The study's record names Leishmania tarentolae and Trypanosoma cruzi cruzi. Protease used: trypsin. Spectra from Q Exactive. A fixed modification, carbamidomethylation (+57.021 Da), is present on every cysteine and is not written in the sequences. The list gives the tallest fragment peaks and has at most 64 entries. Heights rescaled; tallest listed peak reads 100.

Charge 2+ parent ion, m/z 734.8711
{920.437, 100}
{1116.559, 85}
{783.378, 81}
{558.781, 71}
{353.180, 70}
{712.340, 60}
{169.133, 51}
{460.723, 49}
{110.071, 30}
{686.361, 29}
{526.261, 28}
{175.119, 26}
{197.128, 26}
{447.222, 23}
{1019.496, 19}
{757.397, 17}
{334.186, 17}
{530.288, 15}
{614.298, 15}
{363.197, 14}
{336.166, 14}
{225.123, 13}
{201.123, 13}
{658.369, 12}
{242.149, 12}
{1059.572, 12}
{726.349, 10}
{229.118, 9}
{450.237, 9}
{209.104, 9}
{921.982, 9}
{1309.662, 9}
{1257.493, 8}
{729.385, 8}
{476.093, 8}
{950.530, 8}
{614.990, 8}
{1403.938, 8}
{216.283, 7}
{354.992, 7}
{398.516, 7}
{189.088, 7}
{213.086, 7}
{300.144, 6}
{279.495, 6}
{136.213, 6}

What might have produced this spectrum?
(pyro)-QLQPVHAWYSTR, probability 0.99

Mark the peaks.
110.07  imm. H
175.12  y_1+
189.09  int ST
197.13  a_2+
209.10  int HA
225.12  b_2+
242.15  int LQ
334.19  int PVH
353.18  b_3+
363.20  y_3+
450.24  b_4+
460.72  y_7++
526.26  y_4+
558.78  y_9++
614.30  y_10-NH3++
658.37  a_6+
686.36  b_6+
712.34  y_5+
757.40  b_7+
783.38  y_6+
920.44  y_7+
1019.50  y_8+
1116.56  y_9+

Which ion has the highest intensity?
m/z 920.437 is due to y_7+, that is, the last 7 residues (HAWYSTR), charge 1+.

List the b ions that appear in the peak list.
b2, b3, b4, b6 and b7.

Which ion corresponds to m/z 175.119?
m/z 175.119 represents y_1+, namely the last residue (R), charge 1+.

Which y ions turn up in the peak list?
y1, y3, y4, y5, y6, y7, y8 and y9.